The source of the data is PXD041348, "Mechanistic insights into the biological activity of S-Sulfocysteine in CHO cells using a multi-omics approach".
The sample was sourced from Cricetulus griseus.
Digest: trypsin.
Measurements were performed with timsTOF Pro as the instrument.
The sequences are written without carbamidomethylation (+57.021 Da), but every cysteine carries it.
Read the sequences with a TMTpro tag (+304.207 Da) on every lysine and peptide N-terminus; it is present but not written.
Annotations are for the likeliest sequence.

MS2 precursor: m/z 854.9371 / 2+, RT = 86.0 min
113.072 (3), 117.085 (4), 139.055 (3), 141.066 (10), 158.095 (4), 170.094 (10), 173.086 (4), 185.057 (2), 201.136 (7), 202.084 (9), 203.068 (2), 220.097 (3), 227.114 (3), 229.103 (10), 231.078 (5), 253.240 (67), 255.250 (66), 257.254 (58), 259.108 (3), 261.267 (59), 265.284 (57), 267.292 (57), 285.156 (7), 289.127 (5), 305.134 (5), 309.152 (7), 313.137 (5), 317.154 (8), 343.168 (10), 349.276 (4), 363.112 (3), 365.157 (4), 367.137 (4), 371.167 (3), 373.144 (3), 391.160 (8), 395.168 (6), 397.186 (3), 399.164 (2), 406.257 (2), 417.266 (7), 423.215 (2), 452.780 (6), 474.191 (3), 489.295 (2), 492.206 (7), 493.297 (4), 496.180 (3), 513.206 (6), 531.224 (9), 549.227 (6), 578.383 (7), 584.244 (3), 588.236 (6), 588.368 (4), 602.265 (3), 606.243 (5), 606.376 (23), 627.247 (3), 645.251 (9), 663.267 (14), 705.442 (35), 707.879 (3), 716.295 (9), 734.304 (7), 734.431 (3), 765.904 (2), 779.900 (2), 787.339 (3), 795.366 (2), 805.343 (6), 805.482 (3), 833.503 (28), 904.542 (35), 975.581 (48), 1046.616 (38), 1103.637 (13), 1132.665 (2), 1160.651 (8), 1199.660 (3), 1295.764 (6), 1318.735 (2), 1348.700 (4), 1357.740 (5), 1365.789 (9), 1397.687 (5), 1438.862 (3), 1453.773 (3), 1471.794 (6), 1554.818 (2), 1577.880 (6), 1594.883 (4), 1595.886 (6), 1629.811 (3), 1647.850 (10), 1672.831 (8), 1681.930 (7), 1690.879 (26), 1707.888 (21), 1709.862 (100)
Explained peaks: y2-H2O+ (202.084) | y2-NH3+ (203.068) | y2+ (220.097) | y3-H2O+ (259.108) | y5-H2O+ (373.144) | y5+ (391.160) | b1+ (406.257) | y6-H2O+ (474.191) | y6+ (492.206) | b2+ (493.297) | y7-H2O+ (531.224) | y7+ (549.227) | a3+ (578.383) | y8-H2O+ (588.236) | b3-H2O+ (588.368) | y8+ (606.243) | b3+ (606.376) | y9-H2O+ (645.251) | y9+ (663.267) | b4+ (705.442) | y10-H2O+ (716.295) | y10+ (734.304) | y11-H2O+ (787.339) | y11+ (805.343) | b5+ (833.503) | b6+ (904.542) | b7+ (975.581) | b8+ (1046.616) | b9+ (1103.637) | a10+ (1132.665) | b10+ (1160.651) | b11-H2O+ (1199.660) | b12+ (1318.735) | b13-H2O+ (1357.740) | b15-H2O+ (1471.794)
Matches: {"TSIVQAAAGGGTGGGSN": 0.99}
Molecular formula: C63[13C]7H118N20[15N]2O27
Calculated mass: 1707.8712 Da
Explained intensity: 33%
Precursor neutral mass: 1707.860 Da
Cleavage: one end was not made by the enzyme